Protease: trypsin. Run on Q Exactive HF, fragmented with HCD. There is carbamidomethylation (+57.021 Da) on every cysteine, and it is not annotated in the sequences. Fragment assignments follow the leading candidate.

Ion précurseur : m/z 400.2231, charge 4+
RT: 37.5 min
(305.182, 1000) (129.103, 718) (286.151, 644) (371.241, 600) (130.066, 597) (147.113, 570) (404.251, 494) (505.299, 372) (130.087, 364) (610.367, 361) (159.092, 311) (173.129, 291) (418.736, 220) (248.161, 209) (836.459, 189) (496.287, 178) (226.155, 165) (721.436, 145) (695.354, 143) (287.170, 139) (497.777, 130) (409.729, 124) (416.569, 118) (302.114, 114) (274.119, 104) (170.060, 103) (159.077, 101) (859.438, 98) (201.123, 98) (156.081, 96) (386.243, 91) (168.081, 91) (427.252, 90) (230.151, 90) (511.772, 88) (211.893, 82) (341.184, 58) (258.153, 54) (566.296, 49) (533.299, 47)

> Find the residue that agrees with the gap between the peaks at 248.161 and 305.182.
Observed 57.021, residue mass 57.021, matched to glycine (G).

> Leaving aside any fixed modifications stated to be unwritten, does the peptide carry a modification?
No, none to report.

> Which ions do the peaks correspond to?
305.182 (y3), 129.103 (y1-18), 286.151 (b2), 371.241 (a3), 147.113 (y1), 404.251 (y4), 505.299 (y5), 130.087 (y1-17), 159.092 (W immonium), 173.129 (TV-28 internal), 418.736 (b7(2+)), 248.161 (y2), 836.459 (b7), 496.287 (b4), 226.155 (PK internal), 721.436 (b6), 695.354 (PPKDWA internal), 287.170 (y3-18), 409.729 (b7-18(2+)), 302.114 (DW internal), 274.119 (DW-28 internal), 159.077 (GT internal), 859.438 (y8-18), 201.123 (TV internal), 386.243 (y4-18), 230.151 (y2-18), 511.772 (b8(2+)), 341.184 (PKD internal), 258.153 (a2), 533.299 (parent(3+))

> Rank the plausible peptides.
RELPPKDWATVGTK
ID confidence: 0.99

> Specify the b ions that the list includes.
b2, b4, b6, b7 and b8.

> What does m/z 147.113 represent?
mz=147.113; ion=y1; description=the last residue (K), charge 1+

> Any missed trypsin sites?
2 (after R1 and K6).

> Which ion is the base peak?
The m/z 305.182 peak is y3, meaning the last 3 residues (GTK), charge 1+.